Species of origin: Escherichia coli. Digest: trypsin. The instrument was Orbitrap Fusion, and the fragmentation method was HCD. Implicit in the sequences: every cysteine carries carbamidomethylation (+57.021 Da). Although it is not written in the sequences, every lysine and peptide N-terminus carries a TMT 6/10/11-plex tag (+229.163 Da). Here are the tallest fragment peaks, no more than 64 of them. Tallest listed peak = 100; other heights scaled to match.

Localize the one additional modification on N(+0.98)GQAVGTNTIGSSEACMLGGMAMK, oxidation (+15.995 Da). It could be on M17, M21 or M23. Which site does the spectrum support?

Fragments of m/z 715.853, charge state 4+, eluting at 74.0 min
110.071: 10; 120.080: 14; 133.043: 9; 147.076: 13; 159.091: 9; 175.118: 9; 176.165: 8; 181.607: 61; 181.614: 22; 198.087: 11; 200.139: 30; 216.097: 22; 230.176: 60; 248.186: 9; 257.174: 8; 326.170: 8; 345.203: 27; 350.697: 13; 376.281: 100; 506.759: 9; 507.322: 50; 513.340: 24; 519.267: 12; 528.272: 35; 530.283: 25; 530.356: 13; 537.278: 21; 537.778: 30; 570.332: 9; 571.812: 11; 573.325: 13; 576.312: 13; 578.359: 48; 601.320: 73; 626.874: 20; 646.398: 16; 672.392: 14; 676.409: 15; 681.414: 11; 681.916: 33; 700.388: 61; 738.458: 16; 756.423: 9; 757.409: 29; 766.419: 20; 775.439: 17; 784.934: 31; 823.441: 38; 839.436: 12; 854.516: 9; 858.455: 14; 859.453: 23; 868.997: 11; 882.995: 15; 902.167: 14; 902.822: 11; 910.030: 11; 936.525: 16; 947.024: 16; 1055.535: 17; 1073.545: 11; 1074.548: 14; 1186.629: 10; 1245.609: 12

The site is M17: N(+0.98)GQAVGTNTIGSSEACM(+15.99)LGGMAMK. Evidence: y5 at 766.419, y6 at 823.441 and y7 at 936.525. Fits M17. Does not fit M21. y2 at 507.322, y3 at 578.359 and y6 at 823.441 will fit M17 but will not fit M23.

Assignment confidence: 0.95
Fragment ions: 133.043 -> Imm-C(cam) | 345.203 -> b1 | 376.281 -> y1 | 507.322 -> y2 | 530.283 -> b3 | 573.325 -> a4 | 578.359 -> y3 | 601.320 -> b4 | 672.392 -> a5 | 700.388 -> b5 | 757.409 -> b6 | 766.419 -> y5 | 823.441 -> y6 | 858.455 -> b7 | 936.525 -> y7 | 1055.535 -> b9-H2O | 1073.545 -> b9 | 1074.548 -> b9 isotope | 1186.629 -> b10